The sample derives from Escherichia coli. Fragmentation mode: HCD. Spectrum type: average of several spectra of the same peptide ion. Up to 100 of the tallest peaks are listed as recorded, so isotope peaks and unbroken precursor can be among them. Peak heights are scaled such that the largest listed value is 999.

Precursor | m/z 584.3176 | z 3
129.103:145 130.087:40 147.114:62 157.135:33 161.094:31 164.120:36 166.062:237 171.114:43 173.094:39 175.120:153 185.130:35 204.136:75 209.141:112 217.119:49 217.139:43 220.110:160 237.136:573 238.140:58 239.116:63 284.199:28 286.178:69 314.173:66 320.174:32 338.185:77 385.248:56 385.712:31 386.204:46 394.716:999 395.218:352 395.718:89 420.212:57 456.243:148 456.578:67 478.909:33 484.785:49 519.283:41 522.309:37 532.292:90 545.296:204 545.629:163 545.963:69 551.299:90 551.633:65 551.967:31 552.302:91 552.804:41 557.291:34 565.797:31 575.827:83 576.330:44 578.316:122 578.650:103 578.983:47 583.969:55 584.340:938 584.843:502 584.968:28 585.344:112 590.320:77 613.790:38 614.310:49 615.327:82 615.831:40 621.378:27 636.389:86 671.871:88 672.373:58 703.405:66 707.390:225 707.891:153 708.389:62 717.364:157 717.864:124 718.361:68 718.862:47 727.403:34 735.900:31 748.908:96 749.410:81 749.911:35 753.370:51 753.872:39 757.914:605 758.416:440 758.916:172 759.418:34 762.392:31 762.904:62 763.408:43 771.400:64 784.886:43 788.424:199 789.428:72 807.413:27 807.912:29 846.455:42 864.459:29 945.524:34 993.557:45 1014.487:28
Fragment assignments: 175.120 [y1 +R], 590.320 [y4 +MQR], 788.424 [y6 +PT], 394.716 [y6^2+], 565.797 [y9^2+ +VQD], 615.327 [y10^2+ +V], 671.871 [y11^2+ +I], 707.390 [y12^2+ +A], 757.914 [y13^2+ +T], 551.299 [y14^3+ +H], 237.136 [b2 +VH], 338.185 [b3 +T], 522.309 [b5 +AI], 621.378 [b6 +V], 771.400 [y6-NH3], 385.712 [y6-H2O^2+], 386.204 [y6-NH3^2+], 1014.487 [y8-NH3], 748.908 [y13-H2O^2+], 320.174 [b3-H2O], 945.524 [b9-H2O], 209.141 [a2], 578.316 [parent-H2O^3+], 157.135 [internal-AI-CO], 173.094 [internal-TA], 185.130 [internal-AI], 239.116 [internal-HT], 284.199 [internal-AIV], 286.178 [internal-TAI], 385.248 [internal-TAIV], 614.310 [internal-PTMQR], 238.140 [b2 iso1], 395.218 [y6^2+ iso1], 395.718 [y6^2+ iso2], 551.633 [y14^3+ iso1], 551.967 [y14^3+ iso2], 578.650 [parent-H2O^3+ iso1], 578.983 [parent-H2O^3+ iso2], 615.831 [y10^2+ iso1], 672.373 [y11^2+ iso1], 707.891 [y12^2+ iso1], 708.389 [y12^2+ iso2], 749.410 [y13-H2O^2+ iso1], 749.911 [y13-H2O^2+ iso2], 758.416 [y13^2+ iso1], 758.916 [y13^2+ iso2], 759.418 [y13^2+ iso3], 789.428 [y6 iso1]
Likeliest peptide: VHTAIVVQDPTMQRR - high, 99%
Modified residues: none
Share of listed intensity explained: 55%
Residues the ladder does not order: V7-D9, P10-T11, M12-R14